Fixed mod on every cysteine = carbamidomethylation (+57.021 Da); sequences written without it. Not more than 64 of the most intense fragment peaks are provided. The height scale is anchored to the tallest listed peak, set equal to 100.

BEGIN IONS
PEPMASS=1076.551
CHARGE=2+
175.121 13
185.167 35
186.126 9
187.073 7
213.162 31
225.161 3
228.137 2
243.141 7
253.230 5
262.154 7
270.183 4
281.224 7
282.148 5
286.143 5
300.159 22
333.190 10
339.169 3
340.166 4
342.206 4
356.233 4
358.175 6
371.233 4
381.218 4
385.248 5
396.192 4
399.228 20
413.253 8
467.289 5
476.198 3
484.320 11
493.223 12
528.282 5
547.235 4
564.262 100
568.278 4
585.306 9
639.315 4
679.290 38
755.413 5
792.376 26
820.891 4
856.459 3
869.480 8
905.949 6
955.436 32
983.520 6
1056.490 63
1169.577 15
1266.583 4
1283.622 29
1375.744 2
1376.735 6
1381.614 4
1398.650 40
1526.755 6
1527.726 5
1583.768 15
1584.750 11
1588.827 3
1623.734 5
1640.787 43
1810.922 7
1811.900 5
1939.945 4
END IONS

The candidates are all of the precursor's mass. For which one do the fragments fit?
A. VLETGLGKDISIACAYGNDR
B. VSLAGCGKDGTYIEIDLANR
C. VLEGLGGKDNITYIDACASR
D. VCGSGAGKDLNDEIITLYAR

C, i.e. VLEGLGGKDNITYIDACASR.

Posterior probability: 99%
Marked peaks: 175.121 (y1); 262.154 (y2); 333.190 (y3); 493.223 (y4); 564.262 (y5); 679.290 (y6); 792.376 (y7); 955.436 (y8); 1056.490 (y9); 1169.577 (y10); 1283.622 (y11); 1398.650 (y12); 1526.755 (y13); 1583.768 (y14); 1640.787 (y15); 820.891 (y15^2); 905.949 (y17^2); 1939.945 (y18); 213.162 (b2); 342.206 (b3); 399.228 (b4); 869.480 (b9); 983.520 (b10); 1588.827 (b15); 476.198 (y4-NH3); 547.235 (y5-NH3); 1266.583 (y11-NH3); 1381.614 (y12-NH3); 381.218 (b4-H2O); 185.167 (a2); 371.233 (a4); 186.126 (int GK); 187.073 (int EG); 228.137 (int NI); 243.141 (int LE); 282.148 (int LEG-H2O); 300.159 (int LEG); 356.233 (int LGGK); 358.175 (int KDN); 1584.750 (y14 iso1)